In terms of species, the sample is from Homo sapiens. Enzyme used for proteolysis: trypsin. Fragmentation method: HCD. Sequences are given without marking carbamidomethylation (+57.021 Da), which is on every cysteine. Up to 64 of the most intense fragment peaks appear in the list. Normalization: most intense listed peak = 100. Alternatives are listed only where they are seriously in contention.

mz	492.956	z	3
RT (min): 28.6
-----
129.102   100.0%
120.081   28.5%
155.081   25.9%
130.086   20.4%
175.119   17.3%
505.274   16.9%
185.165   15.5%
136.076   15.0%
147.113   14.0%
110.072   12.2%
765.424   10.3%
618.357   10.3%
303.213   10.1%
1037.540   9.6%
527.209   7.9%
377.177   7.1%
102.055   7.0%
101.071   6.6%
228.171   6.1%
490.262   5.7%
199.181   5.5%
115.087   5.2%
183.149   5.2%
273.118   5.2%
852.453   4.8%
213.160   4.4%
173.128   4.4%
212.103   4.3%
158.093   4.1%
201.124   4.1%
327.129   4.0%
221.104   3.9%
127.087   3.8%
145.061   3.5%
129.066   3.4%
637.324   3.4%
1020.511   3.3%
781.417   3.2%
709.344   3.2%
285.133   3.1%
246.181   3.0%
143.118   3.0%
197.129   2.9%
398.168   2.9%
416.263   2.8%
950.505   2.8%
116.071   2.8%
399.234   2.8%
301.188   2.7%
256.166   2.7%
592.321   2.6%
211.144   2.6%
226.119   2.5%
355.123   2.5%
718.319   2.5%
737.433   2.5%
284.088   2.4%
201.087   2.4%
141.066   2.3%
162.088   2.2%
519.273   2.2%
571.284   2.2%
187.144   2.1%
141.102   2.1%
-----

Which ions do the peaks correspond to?
  101.071 imm(Q)
  120.081 imm(F)
  129.102 y1-H2O
  130.086 y1-NH3
  147.113 y1
  211.144 b2-NH3
  228.171 b2
  273.118 int(SGQ)
  303.213 y2
  505.274 y4
  519.273 y9^2
  618.357 y5
  765.424 y6
  950.505 y8
  1020.511 y9-NH3
  1037.540 y9

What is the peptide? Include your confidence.
VKVISGQFLSDRK 0.99

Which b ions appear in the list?
b2.

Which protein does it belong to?
1-phosphatidylinositol 4,5-bisphosphate phosphodiesterase beta-3 (PLCB3, Q01970), residues 730 to 742.

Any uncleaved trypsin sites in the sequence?
Missed cleavages: 2; C-terminal to K2 and R12.